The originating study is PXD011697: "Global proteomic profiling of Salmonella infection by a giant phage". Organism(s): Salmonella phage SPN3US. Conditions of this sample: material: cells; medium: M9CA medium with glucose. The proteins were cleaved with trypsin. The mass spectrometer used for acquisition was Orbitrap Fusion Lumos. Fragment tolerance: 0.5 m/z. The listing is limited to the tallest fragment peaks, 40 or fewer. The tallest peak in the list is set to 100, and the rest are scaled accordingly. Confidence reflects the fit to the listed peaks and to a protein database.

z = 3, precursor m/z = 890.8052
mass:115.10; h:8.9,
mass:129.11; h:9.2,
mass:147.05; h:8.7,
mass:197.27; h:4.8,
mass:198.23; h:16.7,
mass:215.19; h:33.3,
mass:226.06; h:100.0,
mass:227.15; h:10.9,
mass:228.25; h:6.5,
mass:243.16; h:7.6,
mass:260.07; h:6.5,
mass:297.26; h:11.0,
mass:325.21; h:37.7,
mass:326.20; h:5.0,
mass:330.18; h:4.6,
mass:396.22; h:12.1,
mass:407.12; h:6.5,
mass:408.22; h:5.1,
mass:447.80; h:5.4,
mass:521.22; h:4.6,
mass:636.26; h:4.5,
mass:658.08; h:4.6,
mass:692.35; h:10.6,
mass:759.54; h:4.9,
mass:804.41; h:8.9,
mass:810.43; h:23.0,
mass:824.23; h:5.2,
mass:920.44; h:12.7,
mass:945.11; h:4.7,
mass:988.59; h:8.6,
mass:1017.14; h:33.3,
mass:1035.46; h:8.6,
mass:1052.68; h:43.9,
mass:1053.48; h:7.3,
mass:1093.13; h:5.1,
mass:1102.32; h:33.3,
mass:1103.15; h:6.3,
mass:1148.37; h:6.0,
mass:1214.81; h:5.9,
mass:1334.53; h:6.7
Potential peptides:
- EIPQVAGSLEEALNALDLDREFLK (confidence 99%)
Modifications: none; Molecular formula: C118H192N30O40; Monoisotopic mass: 2669.3912 Da; Precursor mass error: +1.0 ppm; Matched intensity: 43%; Bonds covered: 13 of 23; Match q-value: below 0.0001; Order not fixed by the main ion series: E1-I2, P3-Q4, L9-E11, A12-L16, L18-D19, R20-E21
Peak labels: 129.11 y1-H2O, 147.05 y1, 215.19 a2, 260.07 y2, 407.12 y3, 692.35 y5, 759.54 y13++, 920.44 y7, 945.11 y16++, 988.59 y17++, 1017.14 y18++, 1035.46 y8, 1052.68 y19++, 1093.13 y20-H2O++, 1102.32 y20++, 1214.81 y22++